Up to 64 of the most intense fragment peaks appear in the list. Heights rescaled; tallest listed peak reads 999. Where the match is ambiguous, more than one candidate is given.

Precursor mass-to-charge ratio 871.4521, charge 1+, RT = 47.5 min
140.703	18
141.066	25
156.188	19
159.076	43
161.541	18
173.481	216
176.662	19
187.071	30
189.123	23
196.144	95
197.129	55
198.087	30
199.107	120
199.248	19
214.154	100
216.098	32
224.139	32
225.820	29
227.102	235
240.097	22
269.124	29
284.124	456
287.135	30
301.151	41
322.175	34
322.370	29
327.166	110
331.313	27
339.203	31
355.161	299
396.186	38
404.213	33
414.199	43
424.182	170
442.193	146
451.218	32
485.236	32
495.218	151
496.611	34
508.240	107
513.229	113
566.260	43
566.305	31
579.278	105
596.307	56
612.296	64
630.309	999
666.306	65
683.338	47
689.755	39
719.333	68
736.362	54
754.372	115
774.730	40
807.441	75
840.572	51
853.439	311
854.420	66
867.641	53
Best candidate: QLPEGASAV [0.99]
PTMs: none | Molecular formula: C37H62N10O14 | Theoretical neutral mass: 870.4447 Da | Error: +0.1 ppm | Intensity explained: 69% | Bonds covered: 6 of 8 | Neutral mass: 870.445 Da | Order not shown by the fragments: Q1-L2, G5-A6
Assignments:
140.703	18 (unknown)
141.066	25 (int AS-H2O)
156.188	19 (unknown)
159.076	43 (int AS)
161.541	18 (unknown)
173.481	216 (unknown)
176.662	19 (unknown)
187.071	30 (int EG)
189.123	23 (y2)
196.144	95 (unknown)
197.129	55 (unknown)
198.087	30 (int GAS-H2O)
199.107	120 (int PE-CO)
199.248	19 (unknown)
214.154	100 (a2)
216.098	32 (int GAS)
224.139	32 (unknown)
225.820	29 (unknown)
227.102	235 (int PE)
240.097	22 (unknown)
269.124	29 (unknown)
284.124	456 (int PEG)
287.135	30 (int GASA)
301.151	41 (unknown)
322.175	34 (unknown)
322.370	29 (unknown)
327.166	110 (unknown)
331.313	27 (unknown)
339.203	31 (b3)
355.161	299 (int PEGA)
396.186	38 (unknown)
404.213	33 (y5)
414.199	43 (unknown)
424.182	170 (unknown)
442.193	146 (int PEGAS)
451.218	32 (b4-NH3)
485.236	32 (unknown)
495.218	151 (unknown)
496.611	34 (unknown)
508.240	107 (b5-NH3)
513.229	113 (int PEGASA)
566.260	43 (unknown)
566.305	31 (unknown)
579.278	105 (b6-NH3)
596.307	56 (b6)
612.296	64 (y7-H2O)
630.309	999 (y7)
666.306	65 (b7-NH3)
683.338	47 (b7)
689.755	39 (unknown)
719.333	68 (unknown)
736.362	54 (b8-H2O)
754.372	115 (b8)
774.730	40 (unknown)
807.441	75 (unknown)
840.572	51 (unknown)
853.439	311 (precursor-H2O)
854.420	66 (precursor-NH3)
867.641	53 (unknown)

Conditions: Sampled organism(s): Homo sapiens. The samples were not digested with a protease. These spectra were measured on Orbitrap Fusion.